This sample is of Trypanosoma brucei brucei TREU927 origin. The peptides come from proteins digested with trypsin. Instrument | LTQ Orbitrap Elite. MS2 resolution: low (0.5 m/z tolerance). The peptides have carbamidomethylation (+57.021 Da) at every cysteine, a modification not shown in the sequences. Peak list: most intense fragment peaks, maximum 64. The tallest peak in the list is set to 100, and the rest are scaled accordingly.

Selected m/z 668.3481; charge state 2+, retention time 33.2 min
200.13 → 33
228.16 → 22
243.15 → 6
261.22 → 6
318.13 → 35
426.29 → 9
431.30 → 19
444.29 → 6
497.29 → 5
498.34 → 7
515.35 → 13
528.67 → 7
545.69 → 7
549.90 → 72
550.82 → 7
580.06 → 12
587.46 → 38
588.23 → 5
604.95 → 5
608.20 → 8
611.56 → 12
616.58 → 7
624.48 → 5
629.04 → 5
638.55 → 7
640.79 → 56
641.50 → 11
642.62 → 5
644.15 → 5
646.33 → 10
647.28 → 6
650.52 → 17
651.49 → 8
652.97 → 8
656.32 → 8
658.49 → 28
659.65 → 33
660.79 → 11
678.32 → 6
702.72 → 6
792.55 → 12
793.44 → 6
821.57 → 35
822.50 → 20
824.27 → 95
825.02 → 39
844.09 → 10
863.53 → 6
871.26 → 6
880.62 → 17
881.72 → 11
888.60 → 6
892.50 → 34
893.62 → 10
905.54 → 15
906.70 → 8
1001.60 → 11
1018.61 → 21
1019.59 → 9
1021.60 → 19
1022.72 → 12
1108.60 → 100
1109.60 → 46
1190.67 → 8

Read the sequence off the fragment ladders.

Neutral precursor mass: 1334.682 Da, from m/z 668.3481 at charge 2+.

Starting from water plus a proton (19.018), the y series reads from the C-terminus:
y2 261.22: +242.20 = perhaps E + L/I, or K/Q + N (order unknown)
y3 318.13: +56.91 = G
y4 431.30: +113.17 = L/I
y6 658.49: +227.19 = perhaps A + R, or K/Q + V, or L/I + N (order unknown)
y7 821.57: +163.08 = Y
y8 892.50: +70.93 = A
y9 1021.60: +129.10 = E
y10 1108.60: +87.00 = S
Mass difference, last y ion to MH+: 227.09 = perhaps A + R, or K/Q + V, or L/I + N (order unknown)

b series, N-terminal residue first, counted from a proton (1.007):
b2 228.16: +227.15 = perhaps A + R, or K/Q + V, or L/I + N (order unknown)
b4 444.29: +216.13 = perhaps D + T, or E + S (order unknown)
b5 515.35: +71.06 = A
b6 678.32: +162.97 = Y
b7 792.55: +114.23 = N
b8 905.54: +112.99 = L/I
b9 1018.61: +113.07 = L/I
Gap from the last b ion to MH+ - H2O: 299.07 = perhaps L/I + W (order unknown)

Partial sequence: [227.15]SEAYNLLG[242.20]. Read L as L or I.

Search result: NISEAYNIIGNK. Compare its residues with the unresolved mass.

227.15 Da is NI, whose residues add up to 227.127.
242.20 Da is NK, whose residues add up to 242.138.
Total: 1334.683 Da calculated, 1334.682 Da from the precursor.

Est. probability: 99%
What each peak is: y2 (261.22); y3 (318.13); y4 (431.30); y6 (658.49); y7 (821.57); y8 (892.50); y9 (1021.60); y10 (1108.60); y11^2+ (611.56); b2 (228.16); b4 (444.29); b5 (515.35); b6 (678.32); b7 (792.55); b8 (905.54); b9 (1018.61); y2-18 (243.15); y6-17 (641.50); b4-18 (426.29); b5-18 (497.29); b5-17 (498.34); b8-17 (888.60); b9-17 (1001.60); a2 (200.13); parent-18^2+ (659.65); y6-17 isotope (642.62); b7 isotope (793.44); y7 isotope (822.50); y8 isotope (893.62); b8 isotope (906.70); b9 isotope (1019.59); y9 isotope (1022.72); y10 isotope (1109.60)